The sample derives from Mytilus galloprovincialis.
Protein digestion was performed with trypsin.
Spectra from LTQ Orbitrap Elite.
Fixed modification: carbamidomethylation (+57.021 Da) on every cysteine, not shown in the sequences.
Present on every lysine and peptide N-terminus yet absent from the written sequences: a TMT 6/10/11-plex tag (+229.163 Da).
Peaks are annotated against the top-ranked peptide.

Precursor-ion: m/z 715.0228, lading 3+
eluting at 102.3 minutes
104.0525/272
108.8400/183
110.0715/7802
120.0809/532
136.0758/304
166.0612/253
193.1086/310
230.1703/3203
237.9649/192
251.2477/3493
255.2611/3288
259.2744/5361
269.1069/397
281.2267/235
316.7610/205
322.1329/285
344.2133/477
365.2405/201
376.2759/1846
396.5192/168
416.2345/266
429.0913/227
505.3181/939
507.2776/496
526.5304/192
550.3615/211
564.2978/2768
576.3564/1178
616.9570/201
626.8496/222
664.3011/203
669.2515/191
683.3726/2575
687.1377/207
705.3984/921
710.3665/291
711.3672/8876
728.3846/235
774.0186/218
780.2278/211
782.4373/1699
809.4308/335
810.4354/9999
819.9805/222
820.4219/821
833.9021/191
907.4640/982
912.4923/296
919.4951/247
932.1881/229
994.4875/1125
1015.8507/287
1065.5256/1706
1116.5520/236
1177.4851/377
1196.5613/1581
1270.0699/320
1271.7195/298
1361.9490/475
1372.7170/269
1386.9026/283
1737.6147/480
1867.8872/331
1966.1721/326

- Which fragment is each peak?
  y1 +K: 376.2759
y2 +E: 505.3181
y3 +A: 576.3564
y4 +E: 705.3984
y5 +D: 820.4219
y6 +S: 907.4640
y7 +S: 994.4875
y8 +A: 1065.5256
y9 +M: 1196.5613
b1 +N: 344.2133
b2 +Y: 507.2776
b3 +G: 564.2978
b4 +F: 711.3672
b5 +V: 810.4354
a4: 683.3726
a5: 782.4373
internal HM: 269.1069
Imm-M: 104.0525
Imm-H: 110.0715
Imm-F: 120.0809
Imm-Y: 136.0758
tag ion: 230.1703

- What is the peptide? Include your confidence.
  NYGFVHMASSDEAEK [very strong]

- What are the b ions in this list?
  b1, b2, b3, b4 and b5.

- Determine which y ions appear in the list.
  y1, y2, y3, y4, y5, y6, y7, y8 and y9.

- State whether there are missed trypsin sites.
  Zero missed sites.